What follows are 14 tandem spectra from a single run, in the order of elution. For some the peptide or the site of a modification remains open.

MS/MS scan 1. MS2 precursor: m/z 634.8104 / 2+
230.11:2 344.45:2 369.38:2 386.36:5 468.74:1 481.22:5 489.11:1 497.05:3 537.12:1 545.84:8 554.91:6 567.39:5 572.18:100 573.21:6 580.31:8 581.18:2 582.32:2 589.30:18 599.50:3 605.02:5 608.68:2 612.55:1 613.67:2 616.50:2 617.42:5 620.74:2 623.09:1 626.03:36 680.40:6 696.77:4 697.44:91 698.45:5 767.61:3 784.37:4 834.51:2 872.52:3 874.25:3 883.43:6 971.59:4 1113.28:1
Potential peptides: unknown
Neutral mass: 1267.606 Da

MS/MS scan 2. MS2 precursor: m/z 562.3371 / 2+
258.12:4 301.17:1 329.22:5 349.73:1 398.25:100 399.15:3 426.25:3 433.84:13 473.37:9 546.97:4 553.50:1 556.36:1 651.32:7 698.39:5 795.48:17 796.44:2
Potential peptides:
  SAVAPPGAPK[TMT6plex] (prob. 0.90)
Calculated mass: 1122.6600 Da | Explained intensity: 94% | Backbone bonds with an ion: 4 of 9 | Protein: Eukaryotic peptide chain release factor GTP-binding subunit ERF3A (Gspt1, Q8R050) | Location: 199-208 | Protein's organism: Mus musculus | Neutral mass: 1122.660 Da | Residues the ladder does not order: S1-V3, P6-A8, P9-K10
Peak labels: y2 at 473.37, y5 at 698.39, y6 at 795.48, y6^2 at 398.25, y7^2 at 433.84, b3 at 258.12, b4 at 329.22, b5 at 426.25, b8 at 651.32, a4 at 301.17, y6 iso1 at 796.44

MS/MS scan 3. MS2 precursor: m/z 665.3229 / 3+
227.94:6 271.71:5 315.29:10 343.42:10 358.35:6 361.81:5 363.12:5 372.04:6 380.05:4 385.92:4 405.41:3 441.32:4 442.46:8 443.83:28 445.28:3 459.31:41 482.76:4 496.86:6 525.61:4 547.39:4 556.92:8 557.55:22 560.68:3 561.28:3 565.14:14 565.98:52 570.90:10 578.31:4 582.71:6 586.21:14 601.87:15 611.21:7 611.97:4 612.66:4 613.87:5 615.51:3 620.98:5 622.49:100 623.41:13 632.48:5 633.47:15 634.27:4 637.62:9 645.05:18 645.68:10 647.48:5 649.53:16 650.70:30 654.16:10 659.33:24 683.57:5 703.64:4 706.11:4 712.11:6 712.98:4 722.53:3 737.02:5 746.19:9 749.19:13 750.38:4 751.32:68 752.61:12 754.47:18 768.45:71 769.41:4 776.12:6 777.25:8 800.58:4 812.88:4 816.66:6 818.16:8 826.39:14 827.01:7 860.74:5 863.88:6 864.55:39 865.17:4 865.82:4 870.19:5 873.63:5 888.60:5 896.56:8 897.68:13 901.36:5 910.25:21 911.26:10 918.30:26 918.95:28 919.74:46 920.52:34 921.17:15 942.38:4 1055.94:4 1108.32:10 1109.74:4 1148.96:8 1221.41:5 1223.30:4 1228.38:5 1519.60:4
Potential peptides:
  [TMT6plex]-ITPAHDQNDYEVGQR + a sodium ion in place of a proton (+21.982 Da) (site open) (prob. 0.90)
Neutral mass: 1992.947 Da
Peak labels: y4 at 459.31, y6 at 751.32, y9^2 at 565.98, y13^2 at 776.12, y14^2 at 826.39, b1 at 343.42, b6 at 864.55, b7^2 at 496.86, b9^2 at 622.49, b11^2 at 768.45, b14^2 at 910.25, a1 at 315.29, p-H2O^3 at 659.33

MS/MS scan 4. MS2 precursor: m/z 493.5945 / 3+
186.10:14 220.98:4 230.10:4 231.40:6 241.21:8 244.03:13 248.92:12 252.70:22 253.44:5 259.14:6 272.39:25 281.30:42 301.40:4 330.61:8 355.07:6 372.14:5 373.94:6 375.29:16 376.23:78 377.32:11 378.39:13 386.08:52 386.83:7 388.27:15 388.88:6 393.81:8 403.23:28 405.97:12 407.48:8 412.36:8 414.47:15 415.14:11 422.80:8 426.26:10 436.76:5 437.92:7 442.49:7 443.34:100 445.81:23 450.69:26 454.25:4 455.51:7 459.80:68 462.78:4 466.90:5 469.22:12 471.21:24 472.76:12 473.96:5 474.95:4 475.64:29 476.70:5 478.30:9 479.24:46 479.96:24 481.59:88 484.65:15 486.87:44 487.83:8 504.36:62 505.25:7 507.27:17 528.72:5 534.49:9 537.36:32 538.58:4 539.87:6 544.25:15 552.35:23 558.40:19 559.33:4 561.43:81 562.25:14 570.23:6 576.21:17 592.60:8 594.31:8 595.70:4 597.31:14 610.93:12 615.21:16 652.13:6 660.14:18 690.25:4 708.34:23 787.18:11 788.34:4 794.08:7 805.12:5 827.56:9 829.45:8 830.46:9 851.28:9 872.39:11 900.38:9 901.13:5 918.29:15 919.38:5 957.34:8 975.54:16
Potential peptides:
  EEFTSGGPLGQK[TMT6plex] (prob. 0.99)
Calculated mass: 1477.7616 Da | Explained intensity: 46% | Backbone bonds with an ion: 10 of 11 | Neutral mass: 1477.762 Da | Residues the ladder does not order: none
Peak labels: y1 at 376.23, y2 at 504.36, y2^2 at 252.70, y3 at 561.43, y3^2 at 281.30, y6^2 at 415.14, y7^2 at 443.34, y8^2 at 486.87, y9^2 at 537.36, y10^2 at 610.93, b2 at 259.14, b4 at 507.27, b5 at 594.31, b7 at 708.34, b8^2 at 403.23, b9^2 at 459.80, b10 at 975.54, b11^2 at 552.35, b2-H2O at 241.21, b10-H2O^2 or a4 at 479.24, y1 iso1 at 377.32, y2 iso1 at 505.25, y3 iso1 at 562.25

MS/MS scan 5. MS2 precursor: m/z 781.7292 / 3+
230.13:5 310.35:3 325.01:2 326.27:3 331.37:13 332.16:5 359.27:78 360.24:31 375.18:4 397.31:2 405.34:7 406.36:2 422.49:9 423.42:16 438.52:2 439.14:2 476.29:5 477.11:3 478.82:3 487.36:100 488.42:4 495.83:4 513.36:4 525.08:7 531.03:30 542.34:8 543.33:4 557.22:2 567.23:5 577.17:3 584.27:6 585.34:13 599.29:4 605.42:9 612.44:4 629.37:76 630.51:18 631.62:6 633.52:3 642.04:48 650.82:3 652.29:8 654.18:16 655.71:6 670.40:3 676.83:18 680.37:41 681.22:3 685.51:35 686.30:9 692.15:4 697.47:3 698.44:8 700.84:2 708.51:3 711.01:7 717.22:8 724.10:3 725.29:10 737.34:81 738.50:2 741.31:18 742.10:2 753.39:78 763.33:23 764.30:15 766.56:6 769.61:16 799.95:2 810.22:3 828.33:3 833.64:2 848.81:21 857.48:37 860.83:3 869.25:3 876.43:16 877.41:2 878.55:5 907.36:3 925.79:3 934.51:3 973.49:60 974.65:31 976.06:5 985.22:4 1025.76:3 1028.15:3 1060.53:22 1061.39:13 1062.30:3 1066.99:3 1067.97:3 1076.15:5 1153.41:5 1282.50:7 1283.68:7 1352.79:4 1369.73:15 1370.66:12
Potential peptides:
  [TMT6plex]-AQLSPPSDQESPPSSETSIR via the M+1 peak (prob. 0.99)
Calculated mass: 2341.1600 Da | Explained intensity: 44% | Backbone bonds with an ion: 9 of 19 | Protein: Chloride channel protein 2 (Clcn2, Q9R0A1) | Location: 663-682 | Protein's organism: Mus musculus | Neutral mass: 2342.166 Da (M+1 peak) | Residues the ladder does not order: A1-L3, P5-S7, D8-E10, P13-S15, S18-R20
Peak labels: y3 at 375.18, y4 at 476.29, y5 at 605.42, y8 at 876.43, y9 at 973.49, y9^2 at 487.36, y10 at 1060.53, y10^2 at 531.03, y13^2 at 717.22, y16^2 at 857.48, b3 at 542.34, b4 at 629.37, b10^2 at 642.04, b11 at 1369.73, b11^2 at 685.51, a5 at 698.44, b11-H2O^2 or b11-NH3^2 at 676.83, b4 iso1 at 630.51, y8 iso1 at 877.41, y9 iso1 at 974.65, y10 iso1 at 1061.39, b11 iso1 at 1370.66

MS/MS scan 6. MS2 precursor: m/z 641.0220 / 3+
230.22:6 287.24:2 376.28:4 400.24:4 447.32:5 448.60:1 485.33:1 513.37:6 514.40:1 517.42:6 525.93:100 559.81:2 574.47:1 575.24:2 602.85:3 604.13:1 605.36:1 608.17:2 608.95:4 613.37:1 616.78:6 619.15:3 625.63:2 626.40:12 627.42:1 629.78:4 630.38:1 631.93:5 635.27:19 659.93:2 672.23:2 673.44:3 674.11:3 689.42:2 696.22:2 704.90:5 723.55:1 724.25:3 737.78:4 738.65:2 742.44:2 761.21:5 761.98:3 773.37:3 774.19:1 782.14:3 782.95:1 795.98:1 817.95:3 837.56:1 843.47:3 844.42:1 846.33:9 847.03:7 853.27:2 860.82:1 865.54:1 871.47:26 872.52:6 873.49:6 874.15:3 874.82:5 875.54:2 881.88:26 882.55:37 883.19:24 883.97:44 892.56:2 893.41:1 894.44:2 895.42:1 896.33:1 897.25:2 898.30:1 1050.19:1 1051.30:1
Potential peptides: unassigned
Neutral mass: 1920.044 Da

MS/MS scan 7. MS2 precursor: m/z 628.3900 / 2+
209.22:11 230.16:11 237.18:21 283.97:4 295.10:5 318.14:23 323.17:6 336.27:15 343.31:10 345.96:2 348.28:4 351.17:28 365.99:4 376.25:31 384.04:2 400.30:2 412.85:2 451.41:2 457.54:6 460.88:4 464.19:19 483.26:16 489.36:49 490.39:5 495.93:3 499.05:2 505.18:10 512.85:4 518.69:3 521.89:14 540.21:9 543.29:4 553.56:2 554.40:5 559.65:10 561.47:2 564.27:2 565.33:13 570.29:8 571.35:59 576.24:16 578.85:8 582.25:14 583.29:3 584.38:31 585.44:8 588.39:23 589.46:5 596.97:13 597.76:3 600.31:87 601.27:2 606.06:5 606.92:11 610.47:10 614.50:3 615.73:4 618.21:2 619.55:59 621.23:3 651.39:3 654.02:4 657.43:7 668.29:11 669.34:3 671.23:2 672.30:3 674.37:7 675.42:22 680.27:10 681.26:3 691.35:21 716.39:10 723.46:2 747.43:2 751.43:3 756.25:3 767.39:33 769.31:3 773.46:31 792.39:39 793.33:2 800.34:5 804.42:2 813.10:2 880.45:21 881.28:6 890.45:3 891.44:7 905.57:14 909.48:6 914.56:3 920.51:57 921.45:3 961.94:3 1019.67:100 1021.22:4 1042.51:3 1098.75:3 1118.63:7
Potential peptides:
  HVVFGQVIK[TMT6plex] (prob. 0.99)
Calculated mass: 1254.7651 Da | Explained intensity: 50% | Backbone bonds with an ion: 8 of 8 | Neutral mass: 1254.765 Da | Residues the ladder does not order: none
Peak labels: y1 at 376.25, y2 at 489.36, y3 at 588.39, y4 at 716.39, y5 at 773.46, y6 at 920.51, y7 at 1019.67, y8 at 1118.63, b2 at 237.18, b3 at 336.27, b4 at 483.26, b5 at 540.21, b6 at 668.29, b7 at 767.39, b8 at 880.45, y3-NH3 at 571.35, b3-H2O at 318.14, b6-NH3 at 651.39, a2 at 209.22, p-H2O^2 at 619.55, y2 iso1 at 490.39, y3 iso1 at 589.46, b6 iso1 at 669.34, b8 iso1 at 881.28, y6 iso1 at 921.45

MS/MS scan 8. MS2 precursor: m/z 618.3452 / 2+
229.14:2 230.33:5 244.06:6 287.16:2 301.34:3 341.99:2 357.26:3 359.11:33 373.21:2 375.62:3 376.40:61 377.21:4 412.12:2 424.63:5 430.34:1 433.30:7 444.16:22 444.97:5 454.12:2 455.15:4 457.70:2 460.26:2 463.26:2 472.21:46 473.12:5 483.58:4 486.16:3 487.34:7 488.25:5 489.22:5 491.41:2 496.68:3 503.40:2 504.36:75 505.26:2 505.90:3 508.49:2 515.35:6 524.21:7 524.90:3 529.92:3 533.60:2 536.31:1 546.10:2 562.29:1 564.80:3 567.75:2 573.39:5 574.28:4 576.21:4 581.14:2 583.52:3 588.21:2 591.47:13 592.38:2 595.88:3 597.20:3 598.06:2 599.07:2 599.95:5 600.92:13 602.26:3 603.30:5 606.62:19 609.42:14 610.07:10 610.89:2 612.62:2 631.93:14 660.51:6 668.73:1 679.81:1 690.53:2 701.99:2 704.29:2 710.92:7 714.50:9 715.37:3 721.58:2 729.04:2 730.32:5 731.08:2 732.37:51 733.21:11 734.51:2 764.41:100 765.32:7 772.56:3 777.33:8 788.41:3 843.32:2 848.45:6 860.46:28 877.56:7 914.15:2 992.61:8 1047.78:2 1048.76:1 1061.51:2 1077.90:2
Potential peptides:
  DQDIFIQK[TMT6plex] (prob. 0.98)
Calculated mass: 1234.6760 Da | Explained intensity: 64% | Backbone bonds with an ion: 5 of 7 | Protein: Biliverdin reductase A (Blvra, Q9CY64) | Location: 253-260 | Protein's organism: Mus musculus | Neutral mass: 1234.676 Da | Residues the ladder does not order: D1-Q2, F5-I6
Peak labels: y1 at 376.40, y2 at 504.36, y4 at 764.41, y5 at 877.56, y6 at 992.61, b2 at 244.06, b3 at 359.11, b4 at 472.21, b6 at 732.37, b7 at 860.46, y2-NH3 at 487.34, b4-H2O at 454.12, b4-NH3 at 455.15, b5-NH3 at 602.26, b6-H2O at 714.50, a4 at 444.16, p-H2O^2 at 609.42, y1 iso1 at 377.21, b4 iso1 at 473.12, y2 iso1 at 505.26, b6 iso1 at 733.21, y4 iso1 at 765.32

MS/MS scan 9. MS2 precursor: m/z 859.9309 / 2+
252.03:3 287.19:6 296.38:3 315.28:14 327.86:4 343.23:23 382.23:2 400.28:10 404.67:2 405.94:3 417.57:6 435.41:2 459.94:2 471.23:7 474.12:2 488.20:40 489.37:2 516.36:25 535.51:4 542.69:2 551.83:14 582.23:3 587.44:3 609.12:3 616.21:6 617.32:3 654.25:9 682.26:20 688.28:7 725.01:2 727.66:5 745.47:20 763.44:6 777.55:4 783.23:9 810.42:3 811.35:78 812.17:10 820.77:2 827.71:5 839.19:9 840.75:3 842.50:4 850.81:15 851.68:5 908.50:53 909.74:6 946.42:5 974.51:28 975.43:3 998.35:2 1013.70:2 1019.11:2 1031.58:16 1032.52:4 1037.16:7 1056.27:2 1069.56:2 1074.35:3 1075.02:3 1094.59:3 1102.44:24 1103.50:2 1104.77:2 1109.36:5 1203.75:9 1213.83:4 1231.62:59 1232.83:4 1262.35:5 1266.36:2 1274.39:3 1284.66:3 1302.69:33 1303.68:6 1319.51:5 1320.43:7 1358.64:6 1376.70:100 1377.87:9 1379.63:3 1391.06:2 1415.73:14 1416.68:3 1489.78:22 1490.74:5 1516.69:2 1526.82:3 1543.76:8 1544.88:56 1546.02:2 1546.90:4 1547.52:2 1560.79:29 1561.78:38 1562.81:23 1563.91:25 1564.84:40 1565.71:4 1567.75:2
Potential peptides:
  [TMT6plex]-IGGD[Dehydrated]GAEYGAEALER (prob. 0.85)
Calculated mass: 1717.8474 Da | Explained intensity: 62% | Backbone bonds with an ion: 11 of 14 | Protein: Globin domain-containing protein (Q9CWS5) | Location: 18-32 | Protein's organism: Mus musculus | Neutral mass: 1717.847 Da | Residues the ladder does not order: G3-A6
Peak labels: y4 at 488.20, y6 at 688.28, y7 at 745.47, y8 at 908.50, y13 at 1319.51, y14 at 1376.70, b1 at 343.23, b2 at 400.28, b6 at 682.26, b7 at 811.35, b8 at 974.51, b9 at 1031.58, b10 at 1102.44, b11 at 1231.62, b12 at 1302.69, b13 at 1415.73, b14 at 1544.88, y2-NH3 at 287.19, y4-NH3 at 471.23, y14-H2O at 1358.64, b2-H2O at 382.23, b12-H2O at 1284.66, b14-H2O at 1526.82, a1 at 315.28, a6 at 654.25, p-H2O^2 at 850.81, y4 iso1 at 489.37, b7 iso1 at 812.17, b8 iso1 at 975.43, b9 iso1 at 1032.52, b10 iso1 at 1103.50, b12 iso1 at 1303.68, y14 iso1 at 1377.87, b13 iso1 at 1416.68, b14 iso1 at 1546.02

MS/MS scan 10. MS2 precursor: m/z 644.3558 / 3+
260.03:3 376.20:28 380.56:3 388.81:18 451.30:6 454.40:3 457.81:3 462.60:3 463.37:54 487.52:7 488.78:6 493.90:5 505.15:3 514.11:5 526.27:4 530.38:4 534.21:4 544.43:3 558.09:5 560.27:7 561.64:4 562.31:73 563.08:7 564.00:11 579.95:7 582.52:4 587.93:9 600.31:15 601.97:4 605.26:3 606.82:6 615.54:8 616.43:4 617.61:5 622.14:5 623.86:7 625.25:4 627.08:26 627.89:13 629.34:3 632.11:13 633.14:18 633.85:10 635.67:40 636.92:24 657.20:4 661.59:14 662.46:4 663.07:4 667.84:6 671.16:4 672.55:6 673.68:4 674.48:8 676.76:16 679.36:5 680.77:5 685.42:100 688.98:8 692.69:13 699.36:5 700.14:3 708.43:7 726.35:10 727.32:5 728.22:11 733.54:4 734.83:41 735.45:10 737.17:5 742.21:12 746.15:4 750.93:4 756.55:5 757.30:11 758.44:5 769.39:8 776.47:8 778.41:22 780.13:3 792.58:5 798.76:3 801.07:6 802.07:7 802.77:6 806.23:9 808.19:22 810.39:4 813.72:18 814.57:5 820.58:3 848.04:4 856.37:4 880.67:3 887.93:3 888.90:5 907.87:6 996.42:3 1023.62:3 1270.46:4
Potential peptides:
  WTNQLNSLNQAVVSK[TMT6plex] (prob. 0.99)
Calculated mass: 1930.0475 Da | Explained intensity: 45% | Backbone bonds with an ion: 6 of 14 | Protein: COP9 signalosome complex subunit 2 (COPS2, P61201) | Location: 427-441 | Protein's organism: Homo sapiens | Neutral mass: 1930.046 Da | Residues the ladder does not order: W1-N6, S7-Q10
Peak labels: y1 at 376.20, y2 at 463.37, y3 at 562.31, y4 at 661.59, y9^2 at 587.93, b6 at 757.30, b10^2 at 600.31, b11^2 at 635.67, b12^2 at 685.42, b13^2 at 734.83, b14^2 at 778.41, b5-H2O at 625.25, b14-H2O^2 at 769.39, b12-H2O^2 or b12-NH3^2 at 676.76, b13-H2O^2 or b13-NH3^2 at 726.35, y4 iso1 at 662.46, b6 iso1 at 758.44

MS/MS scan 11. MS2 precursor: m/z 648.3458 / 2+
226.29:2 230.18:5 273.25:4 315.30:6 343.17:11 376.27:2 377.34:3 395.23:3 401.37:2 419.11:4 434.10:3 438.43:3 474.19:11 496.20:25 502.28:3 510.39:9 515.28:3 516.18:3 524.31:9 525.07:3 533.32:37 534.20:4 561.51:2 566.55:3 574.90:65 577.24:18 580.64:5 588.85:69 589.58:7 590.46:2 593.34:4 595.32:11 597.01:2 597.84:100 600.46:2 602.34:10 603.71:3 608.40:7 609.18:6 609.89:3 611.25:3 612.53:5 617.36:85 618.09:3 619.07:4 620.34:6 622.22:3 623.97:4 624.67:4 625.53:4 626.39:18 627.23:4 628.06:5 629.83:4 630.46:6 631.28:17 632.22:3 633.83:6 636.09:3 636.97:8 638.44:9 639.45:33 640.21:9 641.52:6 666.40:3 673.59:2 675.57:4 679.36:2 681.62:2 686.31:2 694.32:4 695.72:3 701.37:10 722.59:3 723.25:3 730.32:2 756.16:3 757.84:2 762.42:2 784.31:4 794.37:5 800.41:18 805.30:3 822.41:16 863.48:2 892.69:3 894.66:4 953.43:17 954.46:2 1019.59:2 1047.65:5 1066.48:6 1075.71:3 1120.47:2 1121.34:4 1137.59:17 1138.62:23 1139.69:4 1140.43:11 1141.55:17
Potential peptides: unidentified
Neutral mass: 1294.677 Da

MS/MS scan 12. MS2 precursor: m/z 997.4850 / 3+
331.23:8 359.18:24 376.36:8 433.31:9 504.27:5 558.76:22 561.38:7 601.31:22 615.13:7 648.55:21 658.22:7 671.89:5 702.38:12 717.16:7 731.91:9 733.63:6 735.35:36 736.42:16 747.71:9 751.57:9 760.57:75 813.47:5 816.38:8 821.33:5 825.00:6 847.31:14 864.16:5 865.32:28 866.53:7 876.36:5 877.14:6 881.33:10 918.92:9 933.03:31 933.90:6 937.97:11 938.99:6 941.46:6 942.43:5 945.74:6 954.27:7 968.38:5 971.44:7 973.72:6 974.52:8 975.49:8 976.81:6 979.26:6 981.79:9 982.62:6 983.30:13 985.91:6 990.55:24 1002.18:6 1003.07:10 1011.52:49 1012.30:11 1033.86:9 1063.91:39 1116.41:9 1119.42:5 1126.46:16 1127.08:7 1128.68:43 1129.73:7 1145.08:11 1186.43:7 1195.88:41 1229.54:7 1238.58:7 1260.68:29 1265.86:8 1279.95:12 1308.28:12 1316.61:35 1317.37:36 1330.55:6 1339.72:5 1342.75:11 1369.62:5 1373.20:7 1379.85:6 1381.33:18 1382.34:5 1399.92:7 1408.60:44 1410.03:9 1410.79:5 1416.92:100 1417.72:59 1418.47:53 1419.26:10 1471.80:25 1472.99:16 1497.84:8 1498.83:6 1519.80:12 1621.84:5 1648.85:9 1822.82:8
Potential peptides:
  [TMT6plex]-EIETYHNLLEGGQEDFESSGAGK[TMT6plex] and a sodium ion in place of a proton (+21.982 Da), position not fixed by the fragments (prob. 0.90)
Protein: Keratin, type I cytoskeletal 9 (KRT9, P35527) | Location: 450-472 | Protein's organism: Homo sapiens | Neutral mass: 2989.433 Da
Peak labels: y1 at 376.36, y2 at 433.31, y3 at 504.27, y4 at 561.38, y5 at 648.55, y6 at 735.35, y8 at 1011.52, y9 at 1126.46, y12^2 at 731.91, y13 at 1519.80, y13^2 at 760.57, y14 at 1648.85, y14^2 at 825.00, y15^2 at 881.33, y16^2 at 937.97, y19^2 at 1145.08, y20^2 at 1195.88, y22^2 at 1316.61, b1 at 359.18, b3 at 601.31, b4 at 702.38, b5 at 865.32, b7 at 1116.41, b7^2 at 558.76, b8 at 1229.54, b9 at 1342.75, b9^2 at 671.89, b10 at 1471.80, b14^2 at 933.03, b15^2 at 990.55, b17^2 at 1128.68, b21^2 at 1279.95, b22^2 at 1308.28, a1 at 331.23, a6 at 974.52, y7-NH3 or b5-H2O at 847.31, b16^2 or y18^2 at 1063.91, b10 iso1 at 1472.99

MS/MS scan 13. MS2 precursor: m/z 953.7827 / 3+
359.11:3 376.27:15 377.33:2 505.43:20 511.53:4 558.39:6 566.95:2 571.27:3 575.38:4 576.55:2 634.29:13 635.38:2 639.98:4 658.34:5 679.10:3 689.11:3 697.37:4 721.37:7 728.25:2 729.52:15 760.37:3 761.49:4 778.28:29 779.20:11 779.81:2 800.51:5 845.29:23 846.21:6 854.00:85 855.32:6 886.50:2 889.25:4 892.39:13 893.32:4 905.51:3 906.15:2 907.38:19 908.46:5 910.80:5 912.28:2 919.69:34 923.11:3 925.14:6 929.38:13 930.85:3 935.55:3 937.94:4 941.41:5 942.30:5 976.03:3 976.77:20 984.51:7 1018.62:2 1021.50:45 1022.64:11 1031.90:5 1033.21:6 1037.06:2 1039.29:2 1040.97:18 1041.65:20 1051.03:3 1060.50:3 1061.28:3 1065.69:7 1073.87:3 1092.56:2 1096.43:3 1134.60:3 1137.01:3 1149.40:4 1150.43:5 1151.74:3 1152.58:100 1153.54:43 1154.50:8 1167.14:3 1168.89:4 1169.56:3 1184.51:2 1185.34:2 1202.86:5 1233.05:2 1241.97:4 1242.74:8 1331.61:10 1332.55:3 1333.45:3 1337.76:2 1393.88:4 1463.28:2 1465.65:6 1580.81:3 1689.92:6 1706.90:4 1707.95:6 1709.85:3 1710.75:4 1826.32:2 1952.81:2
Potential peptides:
  [TMT6plex]-LDLSAYEMPSEDENQEGSEEK[TMT6plex] via the M+1 peak (prob. 0.99)
Calculated mass: 2857.3217 Da | Explained intensity: 69% | Backbone bonds with an ion: 15 of 20 | Protein: WD repeat-containing protein 81 (Wdr81, Q5ND34) | Location: 299-319 | Protein's organism: Mus musculus | Neutral mass: 2858.326 Da (M+1 peak) | Residues the ladder does not order: L1-L3, P9-E11, N14-Q15
Peak labels: y1 at 376.27, y2 at 505.43, y3 at 634.29, y4 at 721.37, y5 at 778.28, y6 at 907.38, y8 at 1149.40, y10^2 at 697.37, y13 at 1706.90, y13^2 at 854.00, y14^2 at 919.69, y16^2 at 1065.69, b3 at 571.27, b4 at 658.34, b5 at 729.52, b6 at 892.39, b7 at 1021.50, b8 at 1152.58, b11 at 1465.65, b12 at 1580.81, b13 at 1709.85, b13^2 at 855.32, b15^2 at 976.77, b16^2 at 1040.97, b20^2 at 1241.97, y5-H2O at 760.37, b8-H2O at 1134.60, y13-H2O^2 or y13-NH3^2 at 845.29, y1 iso1 at 377.33, y3 iso1 at 635.38, y5 iso1 at 779.20, b6 iso1 at 893.32, y6 iso1 at 908.46, b7 iso1 at 1022.64, b8 iso1 at 1153.54, b13 iso1 at 1710.75

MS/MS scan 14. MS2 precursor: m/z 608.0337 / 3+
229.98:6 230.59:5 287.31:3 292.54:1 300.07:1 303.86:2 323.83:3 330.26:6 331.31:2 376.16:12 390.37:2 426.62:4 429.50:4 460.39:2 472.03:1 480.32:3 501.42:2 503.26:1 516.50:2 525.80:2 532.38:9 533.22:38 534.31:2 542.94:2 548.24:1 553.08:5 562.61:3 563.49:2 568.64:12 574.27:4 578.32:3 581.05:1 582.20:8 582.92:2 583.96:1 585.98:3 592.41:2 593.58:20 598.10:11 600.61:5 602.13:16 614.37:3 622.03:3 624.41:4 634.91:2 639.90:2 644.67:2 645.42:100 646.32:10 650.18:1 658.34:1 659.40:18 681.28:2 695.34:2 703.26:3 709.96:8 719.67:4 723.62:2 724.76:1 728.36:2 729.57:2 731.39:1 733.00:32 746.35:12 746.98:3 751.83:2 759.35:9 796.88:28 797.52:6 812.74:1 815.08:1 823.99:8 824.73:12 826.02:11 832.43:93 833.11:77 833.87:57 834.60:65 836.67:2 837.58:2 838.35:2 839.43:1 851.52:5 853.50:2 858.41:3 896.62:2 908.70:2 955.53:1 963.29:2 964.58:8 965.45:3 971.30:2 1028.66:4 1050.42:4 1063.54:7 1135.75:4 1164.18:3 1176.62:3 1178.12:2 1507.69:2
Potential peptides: no reliable match
Neutral mass: 1821.079 Da

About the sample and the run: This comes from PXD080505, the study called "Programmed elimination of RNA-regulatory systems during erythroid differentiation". Species in the dataset: Homo sapiens and Mus musculus. Proteolytic enzyme: trypsin. Fragmented using CID. Fragment tolerance: 0.5 m/z.